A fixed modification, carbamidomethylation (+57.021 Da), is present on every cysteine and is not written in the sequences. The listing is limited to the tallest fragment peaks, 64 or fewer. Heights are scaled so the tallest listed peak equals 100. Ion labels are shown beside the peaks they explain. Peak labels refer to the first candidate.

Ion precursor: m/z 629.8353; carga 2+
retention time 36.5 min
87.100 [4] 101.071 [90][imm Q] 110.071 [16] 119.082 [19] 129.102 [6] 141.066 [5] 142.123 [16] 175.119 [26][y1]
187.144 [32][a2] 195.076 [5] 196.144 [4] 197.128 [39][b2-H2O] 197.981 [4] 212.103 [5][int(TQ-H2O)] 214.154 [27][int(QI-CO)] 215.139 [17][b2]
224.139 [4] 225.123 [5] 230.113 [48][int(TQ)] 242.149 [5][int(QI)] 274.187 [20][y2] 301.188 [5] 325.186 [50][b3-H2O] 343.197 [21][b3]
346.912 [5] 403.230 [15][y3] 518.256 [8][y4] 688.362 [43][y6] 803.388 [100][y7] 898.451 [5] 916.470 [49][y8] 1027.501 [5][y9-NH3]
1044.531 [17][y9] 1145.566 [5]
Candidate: ITQIN(deam)GIDEVR
Confidence: 99%
Alternatives: none
Modifications: deamidation on N5
Elemental formula: C53H91N15O20
Calculated monoisotopic mass: 1257.6565 Da
Error: -0.3 ppm
Intensity explained: 85%
Cleavages seen: 8 of 10
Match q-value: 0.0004
Protein: Cell division protein FtsX (ftsX, P0AC30)
Position in protein: 195-205
Stretches of unproven order: I1-T2, G6-I7

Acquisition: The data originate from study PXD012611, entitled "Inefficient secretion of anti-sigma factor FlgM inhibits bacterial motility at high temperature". This one is from Escherichia coli. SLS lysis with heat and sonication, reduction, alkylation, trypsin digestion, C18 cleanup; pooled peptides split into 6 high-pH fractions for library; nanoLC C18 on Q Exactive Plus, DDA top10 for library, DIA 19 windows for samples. Conditions of this sample: run type: fraction series; material: cells; pool: peptides of all growth temperatures (37°C and 42°C); extract: high pH reversed-phase peptide fraction. The enzyme used for digestion was trypsin.